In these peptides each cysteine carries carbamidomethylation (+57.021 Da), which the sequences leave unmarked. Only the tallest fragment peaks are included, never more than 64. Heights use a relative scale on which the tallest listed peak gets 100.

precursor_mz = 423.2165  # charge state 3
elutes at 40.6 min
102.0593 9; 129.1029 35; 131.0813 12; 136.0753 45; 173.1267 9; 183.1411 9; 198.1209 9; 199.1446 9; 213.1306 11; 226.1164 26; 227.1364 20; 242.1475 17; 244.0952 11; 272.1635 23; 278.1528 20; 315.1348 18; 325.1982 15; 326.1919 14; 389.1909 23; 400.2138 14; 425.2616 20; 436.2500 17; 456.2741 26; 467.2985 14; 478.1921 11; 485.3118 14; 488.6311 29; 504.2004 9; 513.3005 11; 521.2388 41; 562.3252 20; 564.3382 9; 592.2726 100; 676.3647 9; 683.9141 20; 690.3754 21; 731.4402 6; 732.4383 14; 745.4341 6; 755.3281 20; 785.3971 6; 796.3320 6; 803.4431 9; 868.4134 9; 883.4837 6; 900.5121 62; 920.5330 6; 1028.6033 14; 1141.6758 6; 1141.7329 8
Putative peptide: SALQLYADQMK
Probability: 99%
Close rivals: none found
Modifications: none | Calculated monoisotopic mass: 1266.6278 Da | Precursor error: -0.1 ppm | Intensity explained: 43% | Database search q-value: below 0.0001
What each peak is: y1-H2O = 129.1029; a2 = 131.0813; imm. Y = 136.0753; b3 = 272.1635; y2 = 278.1528; y3-NH3 = 389.1909; b4 = 400.2138; int YADQ = 478.1921; y4-NH3 = 504.2004; b5 = 513.3005; y4 = 521.2388; y5 = 592.2726; b6 = 676.3647; y6 = 755.3281; y7 = 868.4134

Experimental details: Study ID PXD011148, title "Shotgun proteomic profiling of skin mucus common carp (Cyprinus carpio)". Source species: Cyprinus carpio. Protease for the digest: trypsin. Instrument for these spectra: TripleTOF 5600.